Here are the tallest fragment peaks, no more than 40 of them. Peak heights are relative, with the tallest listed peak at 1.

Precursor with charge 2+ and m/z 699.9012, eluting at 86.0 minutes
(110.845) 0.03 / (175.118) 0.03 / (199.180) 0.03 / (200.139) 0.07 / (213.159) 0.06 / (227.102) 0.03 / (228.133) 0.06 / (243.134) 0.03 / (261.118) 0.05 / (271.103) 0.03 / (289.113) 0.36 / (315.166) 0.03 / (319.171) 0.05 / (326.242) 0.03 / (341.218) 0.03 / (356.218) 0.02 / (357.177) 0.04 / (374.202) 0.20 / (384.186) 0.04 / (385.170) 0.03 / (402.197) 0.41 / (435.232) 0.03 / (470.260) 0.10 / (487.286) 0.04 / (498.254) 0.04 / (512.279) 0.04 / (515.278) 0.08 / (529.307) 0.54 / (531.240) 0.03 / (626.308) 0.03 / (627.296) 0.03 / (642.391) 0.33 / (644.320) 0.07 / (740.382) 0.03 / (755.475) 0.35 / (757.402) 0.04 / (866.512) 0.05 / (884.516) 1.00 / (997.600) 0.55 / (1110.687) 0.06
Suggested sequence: SSNLIEILPISGR
Confidence: almost certain, 99%
PTMs: none
Elemental formula: C61H107N17O20
Calculated mass: 1397.7878 Da
Explained intensity: 95%
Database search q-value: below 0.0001
Peak identities: y8 = 884.516, y9 = 997.600, y5 = 529.307, b4 = 402.197, b3 = 289.113, y7 = 755.475, y6 = 642.391, a4 = 374.202, int. NLIE = 470.260, b5 = 515.278, b6 = 644.320, int. NL-CO = 200.139, int. NL = 228.133, y10 = 1110.687, y3 = 319.171, y8-H2O = 866.512, a3 = 261.118, b4-H2O = 384.186, b5-NH3 = 498.254, a5 = 487.286, y5-NH3 = 512.279, b7 = 757.402, b6-NH3 = 627.296, b6-H2O = 626.308, int. IE = 243.134, b3-H2O = 271.103, b4-NH3 = 385.170, y1 = 175.118, int. NLI = 341.218, b7-NH3 = 740.382, int. SNL = 315.166, int. LIE = 356.218

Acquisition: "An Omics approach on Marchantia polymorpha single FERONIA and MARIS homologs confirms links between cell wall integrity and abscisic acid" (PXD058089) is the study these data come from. The sample was prepared from Marchantia polymorpha. Conditions of this sample: run type: fraction series; material: thallus with rhizoids; pooled conditions: Tak-1, Tak-2, Mpfer-1, Mpmri-1; extract: strong cation exchange fractionation; fraction: SCX fraction 8. Proteolysis was carried out with trypsin. Tandem mass spectra were obtained on Q Exactive Plus by means of HCD fragmentation.